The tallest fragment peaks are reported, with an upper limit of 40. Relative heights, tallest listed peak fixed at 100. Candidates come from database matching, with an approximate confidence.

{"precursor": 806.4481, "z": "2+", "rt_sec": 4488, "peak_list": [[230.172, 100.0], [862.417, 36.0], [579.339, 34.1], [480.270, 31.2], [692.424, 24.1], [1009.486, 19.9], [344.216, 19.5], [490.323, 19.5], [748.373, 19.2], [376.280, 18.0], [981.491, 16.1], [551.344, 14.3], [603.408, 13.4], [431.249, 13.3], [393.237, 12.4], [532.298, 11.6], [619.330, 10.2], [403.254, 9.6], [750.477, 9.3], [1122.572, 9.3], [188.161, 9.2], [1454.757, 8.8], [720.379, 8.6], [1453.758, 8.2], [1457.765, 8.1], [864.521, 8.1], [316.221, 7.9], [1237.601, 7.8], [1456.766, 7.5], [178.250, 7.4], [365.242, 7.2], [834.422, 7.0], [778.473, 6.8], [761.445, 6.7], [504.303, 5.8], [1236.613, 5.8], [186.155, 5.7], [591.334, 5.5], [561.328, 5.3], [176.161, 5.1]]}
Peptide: [+229.1629]-NSTSENFLNK[+229.1629], probability 99%
Mods: a TMT 6/10/11-plex tag on the N-terminus and a TMT 6/10/11-plex tag on K10
Elemental formula: C64[13C]8H116N16[15N]2O23
Explained intensity: 64%
Backbone bonds with an ion: 9 of 9
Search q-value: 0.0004
Protein: DUF370 domain-containing protein (Dhaf_0004, B8FXW9)
Location: 28-37
Observed mass: 1610.882 Da
Stretches of unproven order: none
Peak identities:
230.172 tag ion
316.221 a1
344.216 b1
376.280 y1
403.254 a2
431.249 b2
490.323 y2
504.303 a3
532.298 b3
591.334 a4
603.408 y3
619.330 b4
720.379 a5
748.373 b5
750.477 y4
834.422 a6
862.417 b6
864.521 y5
981.491 a7
1009.486 b7
1122.572 b8
1236.613 b9

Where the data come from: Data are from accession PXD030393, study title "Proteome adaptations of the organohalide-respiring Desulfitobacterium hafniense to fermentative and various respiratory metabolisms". organism=Desulfitobacterium hafniense DCB-2. Sample conditions: strain: DCB-2; material: cells; extract: OFF-Gel peptide fraction; fraction: 06. Enzyme used for proteolysis: trypsin. The fragmentation method was HCD, and the measurements were made on Orbitrap Fusion Lumos.